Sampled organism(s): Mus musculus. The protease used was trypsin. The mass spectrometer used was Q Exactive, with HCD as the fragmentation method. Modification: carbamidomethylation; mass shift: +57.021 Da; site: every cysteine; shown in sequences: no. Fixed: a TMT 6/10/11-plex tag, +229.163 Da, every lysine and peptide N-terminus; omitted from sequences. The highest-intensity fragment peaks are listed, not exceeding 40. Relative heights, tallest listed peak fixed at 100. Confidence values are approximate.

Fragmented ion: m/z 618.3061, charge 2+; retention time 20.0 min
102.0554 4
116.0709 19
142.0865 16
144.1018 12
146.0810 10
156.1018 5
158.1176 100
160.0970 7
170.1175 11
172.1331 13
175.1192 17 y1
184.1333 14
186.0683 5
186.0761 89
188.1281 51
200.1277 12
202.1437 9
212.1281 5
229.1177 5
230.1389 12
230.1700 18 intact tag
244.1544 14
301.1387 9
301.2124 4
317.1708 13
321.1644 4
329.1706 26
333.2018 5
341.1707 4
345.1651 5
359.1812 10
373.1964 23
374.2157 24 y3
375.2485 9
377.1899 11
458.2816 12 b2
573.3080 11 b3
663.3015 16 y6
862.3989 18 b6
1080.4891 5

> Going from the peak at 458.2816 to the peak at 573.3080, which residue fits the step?
It works out to 115.0264, which fits aspartate (D) (residue mass 115.0269).

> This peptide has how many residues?
It contains 9 residues.

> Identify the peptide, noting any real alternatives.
{"LDDSSDQAR": 0.95}

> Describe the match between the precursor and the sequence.
From the calculated m/z, 618.3069, an error of -1.3 ppm follows.

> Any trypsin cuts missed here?
Zero missed sites.

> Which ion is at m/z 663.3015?
m/z 663.3015 represents y6, namely the last 6 residues (SSDQAR), charge 1+.

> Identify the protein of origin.
Ankyrin-3 (Ank3, G5E8K5), residues 1810 to 1818.